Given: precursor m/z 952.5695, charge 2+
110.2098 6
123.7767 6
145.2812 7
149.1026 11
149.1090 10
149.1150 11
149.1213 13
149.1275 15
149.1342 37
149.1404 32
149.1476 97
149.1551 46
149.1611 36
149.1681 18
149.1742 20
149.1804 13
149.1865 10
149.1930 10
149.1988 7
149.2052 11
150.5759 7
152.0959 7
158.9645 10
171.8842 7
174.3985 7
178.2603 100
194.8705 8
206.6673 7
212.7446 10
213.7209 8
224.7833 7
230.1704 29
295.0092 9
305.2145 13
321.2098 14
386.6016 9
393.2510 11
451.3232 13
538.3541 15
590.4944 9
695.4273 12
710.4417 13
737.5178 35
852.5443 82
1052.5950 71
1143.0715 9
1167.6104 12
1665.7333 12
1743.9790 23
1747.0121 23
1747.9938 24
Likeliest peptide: [+304.2071]-K[+304.2071]DPSASATSK[+304.2071]
How sure: 98%
Modified residues: a TMTpro tag on the N-terminus, a TMTpro tag on K1 and a TMTpro tag on K10
Error: +2.5 ppm
Backbone bonds with an ion: 5 of 9
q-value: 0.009
Stretches of unproven order: P3-S6, A7-T8
Marked peaks:
110.2098 6 ?
123.7767 6 ?
145.2812 7 ?
149.1026 11 ?
149.1090 10 ?
149.1150 11 ?
149.1213 13 ?
149.1275 15 ?
149.1342 37 ?
149.1404 32 ?
149.1476 97 ?
149.1551 46 ?
149.1611 36 ?
149.1681 18 ?
149.1742 20 ?
149.1804 13 ?
149.1865 10 ?
149.1930 10 ?
149.1988 7 ?
149.2052 11 ?
150.5759 7 ?
152.0959 7 ?
158.9645 10 ?
171.8842 7 ?
174.3985 7 ?
178.2603 100 ?
194.8705 8 ?
206.6673 7 ?
212.7446 10 ?
213.7209 8 ?
224.7833 7 ?
230.1704 29 ?
295.0092 9 ?
305.2145 13 cleaved tag
321.2098 14 ?
386.6016 9 ?
393.2510 11 ?
451.3232 13 y1
538.3541 15 y2
590.4944 9 ?
695.4273 12 ?
710.4417 13 y4
737.5178 35 b1
852.5443 82 b2
1052.5950 71 y8
1143.0715 9 ?
1167.6104 12 y9
1665.7333 12 ?
1743.9790 23 ?
1747.0121 23 ?
1747.9938 24 ?

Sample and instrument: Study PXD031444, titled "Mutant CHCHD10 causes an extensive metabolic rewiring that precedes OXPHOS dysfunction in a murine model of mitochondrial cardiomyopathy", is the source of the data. Species: Mus musculus. Experimental condition: material: heart. Cleaved with trypsin. The instrument was Orbitrap Fusion Lumos, and the fragmentation method was HCD.